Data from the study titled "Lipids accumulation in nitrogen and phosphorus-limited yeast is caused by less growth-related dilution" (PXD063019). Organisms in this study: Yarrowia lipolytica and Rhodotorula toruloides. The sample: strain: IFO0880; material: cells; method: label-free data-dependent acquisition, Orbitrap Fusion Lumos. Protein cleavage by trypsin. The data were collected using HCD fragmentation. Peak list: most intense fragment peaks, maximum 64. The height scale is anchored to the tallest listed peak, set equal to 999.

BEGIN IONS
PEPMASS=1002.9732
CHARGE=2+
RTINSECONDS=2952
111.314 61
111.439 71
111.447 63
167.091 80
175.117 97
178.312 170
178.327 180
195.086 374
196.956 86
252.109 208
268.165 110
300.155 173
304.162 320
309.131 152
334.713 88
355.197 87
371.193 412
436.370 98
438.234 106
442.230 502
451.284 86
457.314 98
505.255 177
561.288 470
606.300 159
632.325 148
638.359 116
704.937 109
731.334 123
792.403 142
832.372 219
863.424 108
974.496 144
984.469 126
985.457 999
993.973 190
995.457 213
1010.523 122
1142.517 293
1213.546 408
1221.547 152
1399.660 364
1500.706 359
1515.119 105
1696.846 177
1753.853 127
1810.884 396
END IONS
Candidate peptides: {"GHGGPVTSVAFYTTGGPDER": "99%"}
Modified residues: none
Elemental formula: C87H129N25O30
Calculated monoisotopic mass: 2003.9337 Da
Share of listed intensity explained: 51%
Cleavages seen: 12 of 19
Order not shown by the fragments: G1-H2, P5-V6, S8-V9, T14-D18
Fragment matches: y11 at 1213.55 | y18 at 1810.88 | b2 at 195.09 | y13 at 1399.66 | y14 at 1500.71 | y2 at 304.16 | y10 at 1142.52 | y8 at 832.37 | y9 at 995.46 | b3 at 252.11 | precursor-18(2+) at 993.97 | y16 at 1696.85 | b6 at 505.26 | b7 at 606.30 | b4 at 309.13 | b9 at 792.40 | y17 at 1753.85 | y7 at 731.33 | b11 at 1010.52 | b10 at 863.42 | y1 at 175.12 | int. GPVT at 355.20 | a2 at 167.09